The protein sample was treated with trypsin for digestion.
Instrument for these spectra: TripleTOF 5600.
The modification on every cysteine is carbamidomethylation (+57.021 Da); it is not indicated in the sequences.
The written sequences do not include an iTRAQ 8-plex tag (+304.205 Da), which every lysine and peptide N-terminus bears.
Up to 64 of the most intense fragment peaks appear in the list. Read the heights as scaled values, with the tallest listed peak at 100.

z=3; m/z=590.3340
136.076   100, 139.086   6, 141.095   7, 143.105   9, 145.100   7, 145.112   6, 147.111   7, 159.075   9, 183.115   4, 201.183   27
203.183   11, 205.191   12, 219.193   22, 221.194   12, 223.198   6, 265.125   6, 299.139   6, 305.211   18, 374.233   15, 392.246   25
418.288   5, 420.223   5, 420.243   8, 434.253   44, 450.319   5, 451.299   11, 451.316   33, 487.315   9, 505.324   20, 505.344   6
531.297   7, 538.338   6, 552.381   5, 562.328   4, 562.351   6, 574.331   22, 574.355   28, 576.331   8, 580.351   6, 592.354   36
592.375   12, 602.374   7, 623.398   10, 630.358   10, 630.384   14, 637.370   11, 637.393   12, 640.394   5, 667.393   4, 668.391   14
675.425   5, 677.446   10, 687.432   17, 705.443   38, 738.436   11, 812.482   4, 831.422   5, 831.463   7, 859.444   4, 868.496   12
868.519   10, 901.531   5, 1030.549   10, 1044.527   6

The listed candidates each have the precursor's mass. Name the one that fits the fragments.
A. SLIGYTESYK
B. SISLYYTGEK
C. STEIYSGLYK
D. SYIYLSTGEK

B fits best.

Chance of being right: 99%
Matched peaks: 136.08 is imm Y, 159.08 is internal-TG, 305.21 is cleaved tag, 392.25 is b1, 451.32 is y1, 487.32 is b2-H2O, 505.32 is b2, 562.35 is y2-H2O, 574.36 is b3-H2O, 580.35 is y2, 592.35 is b3, 637.39 is y3, 677.45 is a4, 687.43 is b4-H2O, 705.44 is b4, 738.44 is y4, 868.52 is b5